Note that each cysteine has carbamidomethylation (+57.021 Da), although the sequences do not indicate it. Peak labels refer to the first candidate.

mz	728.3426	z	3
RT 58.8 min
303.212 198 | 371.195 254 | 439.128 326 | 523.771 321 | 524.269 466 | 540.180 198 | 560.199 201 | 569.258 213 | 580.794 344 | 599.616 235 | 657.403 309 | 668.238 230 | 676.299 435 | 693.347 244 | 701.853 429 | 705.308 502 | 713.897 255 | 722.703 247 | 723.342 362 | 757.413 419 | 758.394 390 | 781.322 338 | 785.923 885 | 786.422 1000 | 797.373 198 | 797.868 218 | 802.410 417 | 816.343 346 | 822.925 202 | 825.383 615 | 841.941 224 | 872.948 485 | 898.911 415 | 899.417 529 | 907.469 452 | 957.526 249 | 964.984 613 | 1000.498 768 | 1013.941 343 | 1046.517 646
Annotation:
ion	m/z
y2+ +KR	303.212
y7+	802.410
y9+ +PF	1046.517
y9++	523.771
y10++ +N	580.794
y12++ +EI	701.853
y13++ +I	758.394
y15++ +TQ	872.948
b3+ +YDC	439.128
b4+ +T	540.180
b5+ +Q	668.238
b6+ +I	781.322
y12-NH3++	693.347
internal QIE	371.195
Proposed peptides:
1. YDCTQIEINPFGETPDKR: highly likely, 90%
Mods: only the fixed ones; Explained intensity: 31%; Bonds covered: 8 of 17; Stretches of unproven order: Y1-C3, E7-I8, P10-F11, G12-D16, K17-R18

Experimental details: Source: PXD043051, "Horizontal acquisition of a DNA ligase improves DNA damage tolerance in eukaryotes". The sample was obtained from Adineta vaga. Sample conditions: material: whole animal soluble protein extract. Peptides were produced with trypsin as the protease. Instrument of acquisition: timsTOF Pro.